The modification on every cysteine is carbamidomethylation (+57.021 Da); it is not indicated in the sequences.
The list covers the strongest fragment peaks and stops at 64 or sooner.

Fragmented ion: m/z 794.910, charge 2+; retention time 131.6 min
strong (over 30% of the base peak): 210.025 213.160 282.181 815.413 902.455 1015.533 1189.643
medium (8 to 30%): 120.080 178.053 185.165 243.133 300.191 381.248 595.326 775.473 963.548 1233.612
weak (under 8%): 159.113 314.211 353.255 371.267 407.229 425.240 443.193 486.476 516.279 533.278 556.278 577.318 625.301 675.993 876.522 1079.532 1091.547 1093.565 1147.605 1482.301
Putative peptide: ELLSMLSPANMQVR
Certainty: probable, 90%
Modified residues: none | Formula: C67H117N19O21S2 | Theoretical neutral mass: 1587.8113 Da | Matched intensity: 26% | Bonds covered: 6 of 13 | Taxon: Caenorhabditis elegans | Neutral mass: 1587.805 Da
Assignments: b2 at 243.133, b4-H2O at 425.240, y4 at 533.278, b5-H2O at 556.278, y7 at 815.413, y8 at 902.455, y9 at 1015.533, y11 at 1233.612

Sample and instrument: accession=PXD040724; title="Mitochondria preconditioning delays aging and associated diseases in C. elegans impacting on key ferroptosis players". In terms of species, the sample is from Caenorhabditis elegans. Experimental condition: material: whole worms; extract: tryptic digest of worm lysate. The proteins had been digested by trypsin. Spectrometer: Q Exactive.